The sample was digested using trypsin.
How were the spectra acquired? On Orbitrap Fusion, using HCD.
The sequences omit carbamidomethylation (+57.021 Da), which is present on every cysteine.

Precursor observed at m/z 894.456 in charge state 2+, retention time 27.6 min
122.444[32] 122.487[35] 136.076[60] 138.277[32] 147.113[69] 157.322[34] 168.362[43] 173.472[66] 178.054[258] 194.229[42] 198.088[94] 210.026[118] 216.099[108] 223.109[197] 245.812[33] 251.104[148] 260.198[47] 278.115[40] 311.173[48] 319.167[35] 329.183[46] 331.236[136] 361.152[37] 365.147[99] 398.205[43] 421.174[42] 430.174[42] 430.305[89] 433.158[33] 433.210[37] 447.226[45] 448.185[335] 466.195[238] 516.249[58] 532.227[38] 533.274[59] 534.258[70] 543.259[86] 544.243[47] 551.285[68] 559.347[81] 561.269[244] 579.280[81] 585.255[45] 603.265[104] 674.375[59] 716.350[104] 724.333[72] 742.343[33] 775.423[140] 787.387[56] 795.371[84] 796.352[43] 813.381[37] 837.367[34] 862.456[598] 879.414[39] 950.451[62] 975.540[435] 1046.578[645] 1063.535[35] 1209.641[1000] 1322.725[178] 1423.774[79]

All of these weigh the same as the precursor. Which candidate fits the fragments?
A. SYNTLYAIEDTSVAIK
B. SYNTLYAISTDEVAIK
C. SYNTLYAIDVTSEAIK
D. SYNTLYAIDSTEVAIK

The answer is B, SYNTLYAISTDEVAIK. Matched fragment ions of the b and y series: 16 for A, 19 for B, 15 for C and 17 for D.

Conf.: secure, 99%
Labelled peaks: 147.113 is y1; 260.198 is y2; 331.236 is y3; 430.305 is y4; 559.347 is y5; 674.375 is y6; 775.423 is y7; 862.456 is y8; 975.540 is y9; 1046.578 is y10; 1209.641 is y11; 1322.725 is y12; 1423.774 is y13; 251.104 is b2; 365.147 is b3; 466.195 is b4; 579.280 is b5; 742.343 is b6; 813.381 is b7; 448.185 is b4-H2O; 561.269 is b5-H2O; 724.333 is b6-H2O; 795.371 is b7-H2O; 796.352 is b7-NH3; 223.109 is a2; 551.285 is a5; 198.088 is NT-H2O internal; 216.099 is NT internal; 278.115 is YN internal; 311.173 is NTL-H2O internal; 329.183 is NTL internal; 433.158 is STDE internal; 136.076 is imm Y